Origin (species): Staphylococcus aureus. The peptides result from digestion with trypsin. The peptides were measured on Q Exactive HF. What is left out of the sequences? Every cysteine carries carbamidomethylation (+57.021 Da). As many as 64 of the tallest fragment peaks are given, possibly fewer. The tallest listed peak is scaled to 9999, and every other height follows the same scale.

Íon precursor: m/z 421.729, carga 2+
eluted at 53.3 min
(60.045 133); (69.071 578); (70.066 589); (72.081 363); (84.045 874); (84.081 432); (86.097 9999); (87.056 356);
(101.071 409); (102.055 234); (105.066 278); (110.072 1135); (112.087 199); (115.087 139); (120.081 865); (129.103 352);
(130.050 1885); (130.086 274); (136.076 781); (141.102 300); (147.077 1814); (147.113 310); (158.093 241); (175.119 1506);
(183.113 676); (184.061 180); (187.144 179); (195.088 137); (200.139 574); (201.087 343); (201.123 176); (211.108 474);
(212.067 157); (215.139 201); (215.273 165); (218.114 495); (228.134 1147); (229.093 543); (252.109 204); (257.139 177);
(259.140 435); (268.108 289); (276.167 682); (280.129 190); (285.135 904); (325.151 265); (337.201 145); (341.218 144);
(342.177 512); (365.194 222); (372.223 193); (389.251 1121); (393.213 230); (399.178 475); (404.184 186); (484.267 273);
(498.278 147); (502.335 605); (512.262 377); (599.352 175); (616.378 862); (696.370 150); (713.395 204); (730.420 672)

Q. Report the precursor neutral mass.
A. 841.443 Da, obtained as 2 × (m/z − 1.00728).

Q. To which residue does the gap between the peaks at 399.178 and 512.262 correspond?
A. Taking the difference yields 113.084, in agreement with leucine or isoleucine (L/I), residue mass 113.084.

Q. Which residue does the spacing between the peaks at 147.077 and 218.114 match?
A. It works out to 71.037, which fits alanine (A) (residue mass 71.037).

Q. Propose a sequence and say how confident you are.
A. FHGGIIAQ
Certainty: 0.95

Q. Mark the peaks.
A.
| m/z | ion |
|---|---|
| 86.097 | immonium L/I |
| 130.050 | y1-NH3 |
| 147.077 | y1 |
| 228.134 | int GGI |
| 110.072 | immonium H |
| 285.135 | b2 |
| 84.045 | immonium Q-NH3 |
| 120.081 | immonium F |
| 218.114 | y2 |
| 399.178 | b4 |
| 101.071 | immonium Q |
| 512.262 | b5 |
| 201.087 | y2-NH3 |
| 484.267 | a5 |
| 365.194 | int HGGI |
| 252.109 | int HGG |
| 257.139 | a2 |
| 341.218 | int GGII |
| 195.088 | int HG |